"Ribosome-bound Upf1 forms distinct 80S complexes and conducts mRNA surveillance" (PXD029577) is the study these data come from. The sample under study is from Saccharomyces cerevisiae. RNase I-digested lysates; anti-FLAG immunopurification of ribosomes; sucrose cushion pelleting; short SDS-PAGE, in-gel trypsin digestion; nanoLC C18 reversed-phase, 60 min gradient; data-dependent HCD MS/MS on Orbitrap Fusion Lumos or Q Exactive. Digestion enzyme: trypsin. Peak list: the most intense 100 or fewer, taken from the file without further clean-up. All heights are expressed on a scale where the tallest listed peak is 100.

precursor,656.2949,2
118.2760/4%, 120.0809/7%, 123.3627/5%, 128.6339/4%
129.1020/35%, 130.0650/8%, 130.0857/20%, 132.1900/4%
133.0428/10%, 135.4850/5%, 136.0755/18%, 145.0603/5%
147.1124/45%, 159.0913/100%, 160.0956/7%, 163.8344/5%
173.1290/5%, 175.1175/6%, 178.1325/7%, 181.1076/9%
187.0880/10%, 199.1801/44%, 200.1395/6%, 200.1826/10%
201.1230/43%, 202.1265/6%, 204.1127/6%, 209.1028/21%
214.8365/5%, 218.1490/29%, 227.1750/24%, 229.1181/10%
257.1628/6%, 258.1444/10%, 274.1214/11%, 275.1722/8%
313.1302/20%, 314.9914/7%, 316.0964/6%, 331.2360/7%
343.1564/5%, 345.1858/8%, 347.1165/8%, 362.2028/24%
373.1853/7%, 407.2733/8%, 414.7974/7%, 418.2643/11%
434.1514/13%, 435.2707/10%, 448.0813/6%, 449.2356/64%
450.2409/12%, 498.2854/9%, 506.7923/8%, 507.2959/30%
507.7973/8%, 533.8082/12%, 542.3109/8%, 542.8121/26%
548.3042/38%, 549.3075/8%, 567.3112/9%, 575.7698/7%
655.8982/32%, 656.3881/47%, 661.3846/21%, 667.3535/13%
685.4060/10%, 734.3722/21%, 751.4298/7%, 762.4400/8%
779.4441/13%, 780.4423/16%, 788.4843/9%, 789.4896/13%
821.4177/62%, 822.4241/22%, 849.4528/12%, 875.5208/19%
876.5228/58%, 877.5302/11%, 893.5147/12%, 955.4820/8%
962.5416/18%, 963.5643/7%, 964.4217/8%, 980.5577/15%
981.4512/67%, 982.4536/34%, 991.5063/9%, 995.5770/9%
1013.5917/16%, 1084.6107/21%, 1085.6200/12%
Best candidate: GSWC[Carbamidomethyl]C[Carbamidomethyl]LVSSQK
Match confidence: near certain
Mods: carbamidomethylation on C4 and carbamidomethylation on C5
Elemental formula: C54H86N16O18S2
Theoretical neutral mass: 1310.5747 Da
Precursor error: +0.4 ppm
Precursor neutral mass: 1310.575 Da
Assignments:
imm W 159.0913
y8 981.4512
y4 449.2356
y7 821.4177
y1 147.1124
y5 548.3042
y1-H2O 129.1020
y8 iso1 982.4536
y3 362.2028
y7 iso1 822.4241
y6 661.3846
y1-NH3 130.0857
b3-H2O 313.1302
int SWC[Carbamidomethyl] 434.1514
y4 iso1 450.2409
imm C(cam) 133.0428
y2-NH3 258.1444
y8-NH3 964.4217
y2 275.1722
y5 iso1 549.3075
imm W iso1 160.0956
y2-H2O 257.1628
b2 145.0603